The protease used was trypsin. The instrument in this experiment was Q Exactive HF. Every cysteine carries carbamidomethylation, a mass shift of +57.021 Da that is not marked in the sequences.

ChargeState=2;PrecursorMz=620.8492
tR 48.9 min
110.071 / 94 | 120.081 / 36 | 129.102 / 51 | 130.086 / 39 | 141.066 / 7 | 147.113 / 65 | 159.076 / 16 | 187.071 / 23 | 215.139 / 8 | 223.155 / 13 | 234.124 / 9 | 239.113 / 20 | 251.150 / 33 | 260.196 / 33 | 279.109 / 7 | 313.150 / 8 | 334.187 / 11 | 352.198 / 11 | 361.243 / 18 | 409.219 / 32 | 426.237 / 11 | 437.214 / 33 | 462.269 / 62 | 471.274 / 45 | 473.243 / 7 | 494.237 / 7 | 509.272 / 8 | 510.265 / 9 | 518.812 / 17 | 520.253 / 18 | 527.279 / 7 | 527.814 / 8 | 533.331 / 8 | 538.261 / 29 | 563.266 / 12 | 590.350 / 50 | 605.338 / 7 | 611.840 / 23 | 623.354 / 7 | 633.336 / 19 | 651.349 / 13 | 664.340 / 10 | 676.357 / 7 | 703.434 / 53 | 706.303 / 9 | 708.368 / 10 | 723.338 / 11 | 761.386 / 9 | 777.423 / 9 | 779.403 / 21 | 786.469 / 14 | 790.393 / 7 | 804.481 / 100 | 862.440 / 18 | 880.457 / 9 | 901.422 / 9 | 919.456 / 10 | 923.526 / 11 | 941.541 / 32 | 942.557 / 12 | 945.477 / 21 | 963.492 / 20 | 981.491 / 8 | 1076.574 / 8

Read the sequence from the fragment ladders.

Converting the precursor at m/z 620.8492 (2+) to neutral mass gives 1239.684 Da.

y series from the C-terminal end, starting value H2O + H+ (19.018):
y1 147.113: +128.095 = K
y2 260.196: +113.083 = L/I
y3 361.243: +101.047 = T
y5 533.331: +172.088 = maybe A + T; order not shown
y6 590.350: +57.019 = G
y7 703.434: +113.084 = L/I
y8 804.481: +101.047 = T
y9 941.541: +137.060 = H
Subtract the last y ion from the whole peptide (MH+): 299.15 = maybe L/I + W; order not shown

b ions, from the N-terminus, starting at a proton (1.007):
b? 187.071: +186.064 = maybe W, or A + D, or E + G; order not shown
b? 437.214: +250.143 = maybe H + L/I; order not shown
b? 538.261: +101.047 = T
b? 651.349: +113.088 = L/I
b? 708.368: +57.019 = G
b? 779.403: +71.035 = A
b? 880.457: +101.054 = T
b? 981.491: +101.034 = T
From the final b ion to the whole peptide (MH+ minus water): 241.19 = maybe K + L/I; order not shown

Between the cleavages of b 187.071 and y 941.541, by the precursor mass: 113.09 = L/I

Sequence with mass gaps: [186.064 Da]LHTLGATTLK. L is written for L/I.

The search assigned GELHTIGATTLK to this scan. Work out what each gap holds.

186.064 Da is GE, whose residues add up to 186.064.
Peptide mass: 1239.682 Da (calculated).

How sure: 99%
Fragment annotation: 110.07 -> H immonium, 129.10 -> y1-H2O, 130.09 -> y1-NH3, 147.11 -> y1, 159.08 -> a2, 187.07 -> b2, 215.14 -> int TI, 223.16 -> int LH-CO, 239.11 -> int HT, 251.15 -> int LH, 260.20 -> y2, 334.19 -> int LHT-H2O, 352.20 -> int LHT, 361.24 -> y3, 409.22 -> a4, 437.21 -> b4, 462.27 -> y9-H2O++, 471.27 -> y9++, 510.27 -> a5, 518.81 -> y10-H2O++, 520.25 -> b5-H2O, 527.81 -> y10++, 533.33 -> y5, 538.26 -> b5, 590.35 -> y6, 611.84 -> p-H2O++, 623.35 -> a6, 633.34 -> b6-H2O, 651.35 -> b6, 703.43 -> y7, 708.37 -> b7, 761.39 -> b8-H2O, 779.40 -> b8, 786.47 -> y8-H2O, 804.48 -> y8, 862.44 -> b9-H2O, 880.46 -> b9, 923.53 -> y9-H2O, 941.54 -> y9, 963.49 -> b10-H2O, 981.49 -> b10, 1076.57 -> b11-H2O